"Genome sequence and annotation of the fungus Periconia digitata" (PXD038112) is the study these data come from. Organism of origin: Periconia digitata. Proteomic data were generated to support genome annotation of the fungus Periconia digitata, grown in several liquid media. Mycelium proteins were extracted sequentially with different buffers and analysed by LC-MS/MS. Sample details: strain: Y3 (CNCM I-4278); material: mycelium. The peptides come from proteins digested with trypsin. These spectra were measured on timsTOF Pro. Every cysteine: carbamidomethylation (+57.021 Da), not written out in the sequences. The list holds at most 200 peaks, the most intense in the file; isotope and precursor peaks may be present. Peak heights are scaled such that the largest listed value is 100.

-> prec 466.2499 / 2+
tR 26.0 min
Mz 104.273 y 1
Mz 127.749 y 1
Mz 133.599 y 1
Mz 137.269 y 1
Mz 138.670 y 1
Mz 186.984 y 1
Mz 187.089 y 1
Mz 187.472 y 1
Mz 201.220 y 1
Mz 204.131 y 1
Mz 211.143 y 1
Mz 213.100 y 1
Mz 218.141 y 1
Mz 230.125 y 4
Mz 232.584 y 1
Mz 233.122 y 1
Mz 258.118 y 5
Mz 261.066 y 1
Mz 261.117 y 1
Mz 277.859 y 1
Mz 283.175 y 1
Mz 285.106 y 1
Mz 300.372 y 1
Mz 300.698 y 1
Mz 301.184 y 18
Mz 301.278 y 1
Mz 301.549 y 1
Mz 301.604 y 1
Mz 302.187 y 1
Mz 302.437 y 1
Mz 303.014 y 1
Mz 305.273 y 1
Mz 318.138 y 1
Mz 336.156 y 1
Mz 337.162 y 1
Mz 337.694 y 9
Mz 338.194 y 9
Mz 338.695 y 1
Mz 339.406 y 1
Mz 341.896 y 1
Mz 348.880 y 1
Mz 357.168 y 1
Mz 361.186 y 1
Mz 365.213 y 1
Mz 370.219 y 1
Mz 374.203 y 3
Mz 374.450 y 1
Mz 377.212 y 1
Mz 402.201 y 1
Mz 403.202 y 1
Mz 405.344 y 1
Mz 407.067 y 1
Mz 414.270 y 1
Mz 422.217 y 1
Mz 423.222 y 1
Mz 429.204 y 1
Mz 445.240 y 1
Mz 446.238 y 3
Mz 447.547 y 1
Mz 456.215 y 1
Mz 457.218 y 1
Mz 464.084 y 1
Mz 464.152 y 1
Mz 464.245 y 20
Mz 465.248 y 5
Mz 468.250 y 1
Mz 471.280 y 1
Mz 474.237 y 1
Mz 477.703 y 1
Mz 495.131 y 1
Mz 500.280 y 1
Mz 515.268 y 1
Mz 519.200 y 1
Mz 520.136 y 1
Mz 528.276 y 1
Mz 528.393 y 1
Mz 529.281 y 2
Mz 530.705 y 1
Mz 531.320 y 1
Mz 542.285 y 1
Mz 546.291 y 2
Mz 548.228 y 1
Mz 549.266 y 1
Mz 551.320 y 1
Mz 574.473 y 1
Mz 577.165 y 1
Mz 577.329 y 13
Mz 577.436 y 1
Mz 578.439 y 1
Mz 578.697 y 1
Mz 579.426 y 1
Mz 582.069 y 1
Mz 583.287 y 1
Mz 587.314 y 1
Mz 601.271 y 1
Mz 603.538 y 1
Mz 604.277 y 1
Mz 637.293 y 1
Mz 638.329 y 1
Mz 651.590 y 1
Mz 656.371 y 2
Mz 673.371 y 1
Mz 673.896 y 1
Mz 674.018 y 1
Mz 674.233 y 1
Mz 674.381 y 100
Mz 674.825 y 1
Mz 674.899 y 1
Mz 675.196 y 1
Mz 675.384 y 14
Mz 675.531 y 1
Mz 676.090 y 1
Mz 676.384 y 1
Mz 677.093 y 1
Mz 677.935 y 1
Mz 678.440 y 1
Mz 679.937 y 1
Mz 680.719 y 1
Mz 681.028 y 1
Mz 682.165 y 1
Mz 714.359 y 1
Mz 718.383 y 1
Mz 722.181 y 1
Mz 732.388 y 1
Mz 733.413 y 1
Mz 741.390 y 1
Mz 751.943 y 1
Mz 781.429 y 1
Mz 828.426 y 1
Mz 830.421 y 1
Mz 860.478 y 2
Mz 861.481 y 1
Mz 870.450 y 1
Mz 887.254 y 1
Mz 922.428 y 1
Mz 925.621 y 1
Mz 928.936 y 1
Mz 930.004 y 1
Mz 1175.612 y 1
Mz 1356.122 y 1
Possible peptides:
1) AWPIYPGK: 99%
Mods: none
Elemental formula: C47H66N10O10
Theoretical neutral mass: 930.4963 Da
Mass error: -11.9 ppm
Explained intensity: 76%
Bond coverage: 5 of 7
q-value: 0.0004
Protein's organism: Periconia digitata
Precursor neutral mass: 930.485 Da
Order not shown by the fragments: A1-W2, G7-K8
Matched peaks: 204.131 -> y2 | 301.184 -> y3 | 464.245 -> y4 | 577.329 -> y5 | 674.381 -> y6 | 337.694 -> y6++ | 258.118 -> b2 | 283.175 -> y3-H2O | 446.238 -> y4-H2O | 422.217 -> y7-NH3++ | 230.125 -> a2 | 211.143 -> int PI | 374.203 -> int PIY | 528.276 -> int PIYPG | 465.248 -> y4 isotope